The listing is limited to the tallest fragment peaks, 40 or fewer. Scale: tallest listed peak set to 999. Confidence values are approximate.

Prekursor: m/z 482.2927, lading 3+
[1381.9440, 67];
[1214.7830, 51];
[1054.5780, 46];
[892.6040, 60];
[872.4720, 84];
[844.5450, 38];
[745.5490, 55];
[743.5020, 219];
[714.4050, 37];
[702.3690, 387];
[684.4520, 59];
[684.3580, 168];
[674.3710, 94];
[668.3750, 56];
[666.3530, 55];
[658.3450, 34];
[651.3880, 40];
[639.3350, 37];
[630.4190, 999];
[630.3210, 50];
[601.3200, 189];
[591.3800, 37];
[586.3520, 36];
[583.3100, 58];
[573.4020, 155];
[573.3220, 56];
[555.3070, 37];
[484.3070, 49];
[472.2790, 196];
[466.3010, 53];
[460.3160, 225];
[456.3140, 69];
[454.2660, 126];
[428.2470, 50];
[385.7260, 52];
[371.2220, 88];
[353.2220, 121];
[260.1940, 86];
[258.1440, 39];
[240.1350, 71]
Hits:
  TEKLETLGLSIIK (prob. 99%)
Modified residues: none
Calculated monoisotopic mass: 1443.8548 Da
Bond coverage: 8 of 12
Precursor neutral mass: 1443.856 Da
Stretches of unproven order: T1-E2, K3-L4, S10-I11, I12-K13
What each peak is:
630.4190,y6
702.3690,b6
460.3160,y4
743.5020,y7
472.2790,b4
601.3200,b5
684.3580,b6-18
573.4020,y5
454.2660,b4-18
674.3710,a6
260.1940,y2
872.4720,b8
240.1350,int. EK-18
583.3100,b5-18
573.3220,a5
1214.7830,y11
1054.5780,b10-18
258.1440,int. EK
844.5450,y8

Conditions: The biological source of the sample is Flavobacterium johnsoniae. enzyme=trypsin. Measured on timsTOF Pro.